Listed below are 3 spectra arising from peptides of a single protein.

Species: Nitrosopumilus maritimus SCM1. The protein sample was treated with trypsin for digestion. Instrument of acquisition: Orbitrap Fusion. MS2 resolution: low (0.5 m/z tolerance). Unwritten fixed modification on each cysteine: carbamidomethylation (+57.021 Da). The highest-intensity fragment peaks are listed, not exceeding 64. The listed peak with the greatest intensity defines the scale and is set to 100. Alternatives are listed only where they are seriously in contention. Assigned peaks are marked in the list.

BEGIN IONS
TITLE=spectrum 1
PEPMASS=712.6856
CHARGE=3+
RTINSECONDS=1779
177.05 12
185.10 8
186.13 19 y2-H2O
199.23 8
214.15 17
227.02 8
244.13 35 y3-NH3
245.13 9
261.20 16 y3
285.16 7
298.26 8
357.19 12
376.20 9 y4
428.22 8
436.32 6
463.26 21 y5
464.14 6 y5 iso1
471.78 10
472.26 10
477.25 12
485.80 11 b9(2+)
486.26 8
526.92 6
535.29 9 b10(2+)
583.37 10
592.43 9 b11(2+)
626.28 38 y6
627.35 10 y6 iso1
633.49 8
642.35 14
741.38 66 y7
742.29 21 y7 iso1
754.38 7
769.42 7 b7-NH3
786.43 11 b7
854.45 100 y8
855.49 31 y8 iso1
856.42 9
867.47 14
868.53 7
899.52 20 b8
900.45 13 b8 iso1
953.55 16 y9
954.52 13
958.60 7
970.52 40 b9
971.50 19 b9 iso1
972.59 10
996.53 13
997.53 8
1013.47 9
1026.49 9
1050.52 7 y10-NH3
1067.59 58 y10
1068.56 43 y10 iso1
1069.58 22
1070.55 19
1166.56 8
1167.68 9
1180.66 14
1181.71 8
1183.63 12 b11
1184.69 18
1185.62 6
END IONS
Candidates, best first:
- GFTQSHQIAVNVLDYSDGGK | confident

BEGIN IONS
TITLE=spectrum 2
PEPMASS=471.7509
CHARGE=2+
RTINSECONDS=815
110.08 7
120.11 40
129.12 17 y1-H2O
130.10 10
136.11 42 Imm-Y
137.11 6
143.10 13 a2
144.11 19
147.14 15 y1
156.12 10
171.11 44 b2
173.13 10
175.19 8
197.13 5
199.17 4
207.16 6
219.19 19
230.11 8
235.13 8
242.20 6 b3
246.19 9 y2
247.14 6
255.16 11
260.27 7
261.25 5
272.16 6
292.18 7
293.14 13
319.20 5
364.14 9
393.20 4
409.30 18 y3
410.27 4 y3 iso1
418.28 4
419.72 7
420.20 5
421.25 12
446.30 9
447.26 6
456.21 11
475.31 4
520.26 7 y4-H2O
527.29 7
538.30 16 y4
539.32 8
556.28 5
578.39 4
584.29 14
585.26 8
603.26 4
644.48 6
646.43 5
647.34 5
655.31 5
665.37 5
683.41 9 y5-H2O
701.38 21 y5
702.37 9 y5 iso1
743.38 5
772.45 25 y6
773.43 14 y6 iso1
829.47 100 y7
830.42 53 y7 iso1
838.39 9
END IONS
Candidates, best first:
- LGAYEYVK | confident

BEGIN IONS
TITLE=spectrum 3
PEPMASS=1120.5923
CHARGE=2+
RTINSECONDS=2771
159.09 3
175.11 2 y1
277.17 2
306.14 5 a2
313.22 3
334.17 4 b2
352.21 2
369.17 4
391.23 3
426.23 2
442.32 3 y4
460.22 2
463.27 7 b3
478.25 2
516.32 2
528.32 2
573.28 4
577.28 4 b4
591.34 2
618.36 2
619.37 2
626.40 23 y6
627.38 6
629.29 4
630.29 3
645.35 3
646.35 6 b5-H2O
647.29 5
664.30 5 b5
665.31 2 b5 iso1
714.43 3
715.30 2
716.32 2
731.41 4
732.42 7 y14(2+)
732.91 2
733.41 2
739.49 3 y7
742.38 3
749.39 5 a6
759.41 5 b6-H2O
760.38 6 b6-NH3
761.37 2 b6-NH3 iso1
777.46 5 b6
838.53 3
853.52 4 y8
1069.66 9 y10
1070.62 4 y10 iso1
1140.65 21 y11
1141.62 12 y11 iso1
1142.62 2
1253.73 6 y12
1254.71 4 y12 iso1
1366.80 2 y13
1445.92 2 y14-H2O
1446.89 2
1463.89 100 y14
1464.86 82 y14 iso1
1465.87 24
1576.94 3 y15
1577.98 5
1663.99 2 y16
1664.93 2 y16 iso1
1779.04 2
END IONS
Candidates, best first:
- WFENSIPLIASENIPSPAVR | confident

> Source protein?
Serine hydroxymethyltransferase (glyA, A9A3Y9).

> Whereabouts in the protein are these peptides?
WFENSIPLIASENIPSPAVR (23-42), GFTQSHQIAVNVLDYSDGGK (320-339), LGAYEYVK (431-438).

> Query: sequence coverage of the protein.
48 of 440 residues, which is 11%.